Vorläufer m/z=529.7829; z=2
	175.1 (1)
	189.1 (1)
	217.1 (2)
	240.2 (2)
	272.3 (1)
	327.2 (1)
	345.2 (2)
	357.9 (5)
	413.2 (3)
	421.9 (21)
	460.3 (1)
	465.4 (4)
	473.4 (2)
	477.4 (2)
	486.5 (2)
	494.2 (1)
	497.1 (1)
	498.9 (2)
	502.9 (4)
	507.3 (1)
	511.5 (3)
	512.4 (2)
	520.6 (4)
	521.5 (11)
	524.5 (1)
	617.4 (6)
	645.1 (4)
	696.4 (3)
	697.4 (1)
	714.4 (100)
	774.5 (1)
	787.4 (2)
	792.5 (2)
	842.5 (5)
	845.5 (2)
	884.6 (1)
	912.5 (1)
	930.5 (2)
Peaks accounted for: 617.4 [y7], 714.4 [y8], 842.5 [y9], 421.9 [y9^2+]
Interpretation: SEKPSGGAGLR [firm, 99%]
Modifications: none | Elemental formula: C43H75N15O16 | Precursor mass error: -0.4 ppm | Explained intensity: 63% | Backbone bonds with an ion: 3 of 10 | Order not shown by the fragments: S1-E2, S5-R11

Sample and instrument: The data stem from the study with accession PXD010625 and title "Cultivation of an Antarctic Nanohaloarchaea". Sample details: run type: fraction series; organism: Candidatus Nanohaloarchaeum antarcticus with Halorubrum lacusprofundi (enrichment co-culture); material: cells (whole cell protein extract); extract: SDS-PAGE gel slice, in-gel trypsin digest; fraction: gel slice below 52 kDa. Digestion of the proteins employed trypsin. Analysis was carried out on Orbitrap Fusion Lumos. MS2 resolution: low (0.5 m/z tolerance).